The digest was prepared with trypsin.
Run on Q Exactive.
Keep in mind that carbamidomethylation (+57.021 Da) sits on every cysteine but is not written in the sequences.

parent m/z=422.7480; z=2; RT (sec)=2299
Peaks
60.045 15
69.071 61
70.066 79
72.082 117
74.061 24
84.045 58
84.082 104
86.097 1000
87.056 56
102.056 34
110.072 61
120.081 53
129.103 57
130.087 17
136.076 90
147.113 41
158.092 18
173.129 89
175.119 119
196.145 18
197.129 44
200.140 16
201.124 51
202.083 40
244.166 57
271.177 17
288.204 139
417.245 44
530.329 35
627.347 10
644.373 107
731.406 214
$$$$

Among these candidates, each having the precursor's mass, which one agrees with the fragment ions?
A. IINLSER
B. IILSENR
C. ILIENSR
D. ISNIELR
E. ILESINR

Option: D; peptide: ISNIELR. For the b and y ions, the match counts are 2 for A, 2 for B, 2 for C, 7 for D and 2 for E.

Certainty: 99%
Annotation: {"imm. L/I": 86.10, "y6": 731.41, "y2": 288.20, "y1": 175.12, "y5": 644.37, "a2": 173.13, "imm. E-H2O": 84.05, "imm. N": 87.06, "b2": 201.12, "y3": 417.25, "SN internal": 202.08, "y4": 530.33, "imm. E": 102.06, "y1-NH3": 158.09, "y2-NH3": 271.18, "imm. S": 60.05, "y5-NH3": 627.35}